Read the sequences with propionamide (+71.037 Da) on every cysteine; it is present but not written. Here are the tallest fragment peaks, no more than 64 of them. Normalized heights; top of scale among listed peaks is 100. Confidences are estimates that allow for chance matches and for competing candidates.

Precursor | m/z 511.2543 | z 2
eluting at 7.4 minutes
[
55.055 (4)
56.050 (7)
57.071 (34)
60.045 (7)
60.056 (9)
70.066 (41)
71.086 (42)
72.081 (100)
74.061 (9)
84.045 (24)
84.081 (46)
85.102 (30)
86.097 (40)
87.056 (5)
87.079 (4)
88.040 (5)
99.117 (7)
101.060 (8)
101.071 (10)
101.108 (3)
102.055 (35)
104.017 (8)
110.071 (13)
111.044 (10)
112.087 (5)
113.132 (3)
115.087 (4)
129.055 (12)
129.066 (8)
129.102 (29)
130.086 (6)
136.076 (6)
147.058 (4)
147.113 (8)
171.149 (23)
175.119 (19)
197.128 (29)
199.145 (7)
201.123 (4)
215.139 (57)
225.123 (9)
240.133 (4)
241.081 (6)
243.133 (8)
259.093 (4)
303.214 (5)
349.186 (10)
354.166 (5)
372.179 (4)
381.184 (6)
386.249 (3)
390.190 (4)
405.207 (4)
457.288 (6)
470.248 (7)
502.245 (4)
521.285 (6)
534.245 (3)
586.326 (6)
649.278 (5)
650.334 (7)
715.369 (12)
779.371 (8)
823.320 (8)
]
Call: EIEEAM[Oxidation]KR
Probability: 98%
Formula: C41H72N12O16S; Calculated monoisotopic mass: 1020.4910 Da; Share of listed intensity explained: 37%; Cleavages seen: 5 of 7; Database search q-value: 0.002; Protein match: Serine/arginine-rich splicing factor 11 (SRSF11, Q05519); Residues: 218-225; Protein's organism: Homo sapiens; Observed mass: 1020.494 Da
Peaks accounted for:
175.119  y1
303.214  y2
521.285  y4
650.334  y5
779.371  y6
390.190  y6^2
243.133  b2
372.179  b3
386.249  y3-CH4SO
457.288  y4-CH4SO
715.369  y6-CH4SO
381.184  y6-H2O^2
225.123  b2-H2O
354.166  b3-H2O
102.055  a1
215.139  a2
502.245  precursor-H2O^2
84.045  immonium E-H2O
84.081  immonium K-NH3
86.097  immonium L/I
101.108  immonium K
112.087  immonium R-NH3

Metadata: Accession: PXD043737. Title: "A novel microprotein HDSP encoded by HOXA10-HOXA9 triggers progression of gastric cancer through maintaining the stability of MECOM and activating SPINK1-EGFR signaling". The origin of the sample is Homo sapiens. Proteins were separated by SDS-PAGE, and the band at the HDSP molecular weight or the anti-Flag immunoprecipitates were digested in-gel with trypsin. Analysis was nano-LC-MS/MS on a Q Exactive with a Mascot search against UniProt human. The protease used was trypsin. The instrument in this experiment was Q Exactive HF; ions were fragmented by HCD.